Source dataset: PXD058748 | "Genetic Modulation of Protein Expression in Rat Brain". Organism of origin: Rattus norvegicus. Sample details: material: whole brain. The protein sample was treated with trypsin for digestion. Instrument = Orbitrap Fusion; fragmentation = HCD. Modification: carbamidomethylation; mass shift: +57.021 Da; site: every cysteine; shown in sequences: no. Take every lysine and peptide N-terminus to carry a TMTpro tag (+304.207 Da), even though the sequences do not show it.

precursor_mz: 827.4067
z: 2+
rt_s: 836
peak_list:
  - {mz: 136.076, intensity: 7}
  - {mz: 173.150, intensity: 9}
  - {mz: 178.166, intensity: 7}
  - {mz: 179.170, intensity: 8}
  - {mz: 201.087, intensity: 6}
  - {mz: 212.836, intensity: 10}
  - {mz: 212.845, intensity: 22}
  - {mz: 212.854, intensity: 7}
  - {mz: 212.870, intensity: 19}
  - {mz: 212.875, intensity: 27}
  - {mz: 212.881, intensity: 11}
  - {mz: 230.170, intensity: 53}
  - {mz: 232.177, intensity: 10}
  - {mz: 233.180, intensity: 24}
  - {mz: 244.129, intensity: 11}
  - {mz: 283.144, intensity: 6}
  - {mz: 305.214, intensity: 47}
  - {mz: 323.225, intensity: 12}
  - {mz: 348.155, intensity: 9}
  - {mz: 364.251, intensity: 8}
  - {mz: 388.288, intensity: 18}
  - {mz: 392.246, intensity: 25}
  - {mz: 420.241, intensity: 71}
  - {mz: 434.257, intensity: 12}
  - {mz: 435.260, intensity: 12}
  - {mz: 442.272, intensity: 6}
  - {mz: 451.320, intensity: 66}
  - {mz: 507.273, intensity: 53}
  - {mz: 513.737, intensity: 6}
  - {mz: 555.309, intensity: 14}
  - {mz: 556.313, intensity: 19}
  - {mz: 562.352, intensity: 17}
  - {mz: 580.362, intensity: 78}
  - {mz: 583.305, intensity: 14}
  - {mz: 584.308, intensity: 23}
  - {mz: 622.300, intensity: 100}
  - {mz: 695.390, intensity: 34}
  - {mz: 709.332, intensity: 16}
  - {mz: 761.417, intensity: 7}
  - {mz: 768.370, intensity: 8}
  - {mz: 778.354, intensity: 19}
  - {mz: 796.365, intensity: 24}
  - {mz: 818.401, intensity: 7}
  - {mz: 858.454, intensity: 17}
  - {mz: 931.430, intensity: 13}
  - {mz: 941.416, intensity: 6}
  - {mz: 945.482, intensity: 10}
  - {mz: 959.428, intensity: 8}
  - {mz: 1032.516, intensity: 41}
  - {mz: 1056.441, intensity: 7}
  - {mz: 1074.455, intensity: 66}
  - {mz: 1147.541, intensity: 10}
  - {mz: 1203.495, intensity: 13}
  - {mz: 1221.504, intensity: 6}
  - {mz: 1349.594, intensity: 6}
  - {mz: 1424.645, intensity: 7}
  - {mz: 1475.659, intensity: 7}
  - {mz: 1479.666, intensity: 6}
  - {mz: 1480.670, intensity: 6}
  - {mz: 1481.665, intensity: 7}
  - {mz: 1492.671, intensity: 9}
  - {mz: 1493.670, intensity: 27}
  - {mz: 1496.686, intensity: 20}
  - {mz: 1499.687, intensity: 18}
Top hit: SDDSSYDEK [0.99]
Calculated mass: 1652.8027 Da
Bond coverage: 8 of 8
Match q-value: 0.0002
Protein match: Serine--tRNA ligase, cytoplasmic (Sars1, Q6P799)
Location: 258-266
Precursor neutral mass: 1652.799 Da
Stretches of unproven order: none
Fragment annotation:
| m/z | ion |
|---|---|
| 136.076 | Imm-Y |
| 305.214 | whole tag |
| 364.251 | a1 |
| 392.246 | b1 |
| 451.320 | y1 |
| 507.273 | b2 |
| 562.352 | y2-18 |
| 580.362 | y2 |
| 622.300 | b3 |
| 695.390 | y3 |
| 709.332 | b4 |
| 768.370 | a5 |
| 778.354 | b5-18 |
| 796.365 | b5 |
| 818.401 | p-18(2+) |
| 858.454 | y4 |
| 931.430 | a6 |
| 941.416 | b6-18 |
| 945.482 | y5 |
| 959.428 | b6 |
| 1032.516 | y6 |
| 1056.441 | b7-18 |
| 1074.455 | b7 |
| 1147.541 | y7 |
| 1203.495 | b8 |